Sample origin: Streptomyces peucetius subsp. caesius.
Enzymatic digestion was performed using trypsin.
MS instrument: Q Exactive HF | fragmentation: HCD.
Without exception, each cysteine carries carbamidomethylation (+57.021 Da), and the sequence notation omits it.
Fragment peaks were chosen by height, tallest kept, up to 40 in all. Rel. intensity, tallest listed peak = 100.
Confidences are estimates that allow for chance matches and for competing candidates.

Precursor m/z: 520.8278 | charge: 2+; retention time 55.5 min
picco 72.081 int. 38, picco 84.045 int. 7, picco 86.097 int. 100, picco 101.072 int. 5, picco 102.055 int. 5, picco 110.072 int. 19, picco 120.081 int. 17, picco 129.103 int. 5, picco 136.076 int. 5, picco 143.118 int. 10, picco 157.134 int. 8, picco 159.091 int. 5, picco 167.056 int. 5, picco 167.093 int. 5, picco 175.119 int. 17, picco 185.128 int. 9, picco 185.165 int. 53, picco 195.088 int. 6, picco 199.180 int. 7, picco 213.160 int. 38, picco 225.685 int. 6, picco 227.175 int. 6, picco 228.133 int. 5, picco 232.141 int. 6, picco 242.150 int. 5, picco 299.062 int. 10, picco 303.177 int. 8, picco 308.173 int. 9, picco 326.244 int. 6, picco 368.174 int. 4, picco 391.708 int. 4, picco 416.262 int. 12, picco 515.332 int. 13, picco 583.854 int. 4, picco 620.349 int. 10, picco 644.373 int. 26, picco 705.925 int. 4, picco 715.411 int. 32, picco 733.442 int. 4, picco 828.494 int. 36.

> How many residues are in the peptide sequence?
10 residues long.

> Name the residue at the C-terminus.
Arginine (R)

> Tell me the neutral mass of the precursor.
Multiplying (m/z − 1.00728) by 2 gives a neutral mass of 1039.641 Da.

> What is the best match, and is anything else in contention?
VLLAEVLAGR (99%)

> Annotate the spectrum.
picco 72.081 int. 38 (imm. V), picco 84.045 int. 7 (imm. E-H2O), picco 86.097 int. 100 (imm. L/I), picco 101.072 int. 5 (?), picco 102.055 int. 5 (imm. E), picco 110.072 int. 19 (?), picco 120.081 int. 17 (?), picco 129.103 int. 5 (?), picco 136.076 int. 5 (?), picco 143.118 int. 10 (?), picco 157.134 int. 8 (int. LA-CO), picco 159.091 int. 5 (?), picco 167.056 int. 5 (?), picco 167.093 int. 5 (?), picco 175.119 int. 17 (y1), picco 185.128 int. 9 (int. LA), picco 185.165 int. 53 (a2), picco 195.088 int. 6 (?), picco 199.180 int. 7 (int. LL-CO), picco 213.160 int. 38 (b2), picco 225.685 int. 6 (?), picco 227.175 int. 6 (int. LL), picco 228.133 int. 5 (?), picco 232.141 int. 6 (y2), picco 242.150 int. 5 (int. LAG), picco 299.062 int. 10 (?), picco 303.177 int. 8 (y3), picco 308.173 int. 9 (?), picco 326.244 int. 6 (b3), picco 368.174 int. 4 (?), picco 391.708 int. 4 (?), picco 416.262 int. 12 (y4), picco 515.332 int. 13 (y5), picco 583.854 int. 4 (?), picco 620.349 int. 10 (?), picco 644.373 int. 26 (y6), picco 705.925 int. 4 (?), picco 715.411 int. 32 (y7), picco 733.442 int. 4 (?), picco 828.494 int. 36 (y8).

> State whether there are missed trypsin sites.
No site was missed.

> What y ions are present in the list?
y1, y2, y3, y4, y5, y6, y7 and y8.

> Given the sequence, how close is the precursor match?
Error in ppm: +2.0 (calculated m/z 520.8268).

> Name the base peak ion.
The peak at m/z 86.097 comes from imm. L/I, that is, the immonium ion of leucine or isoleucine.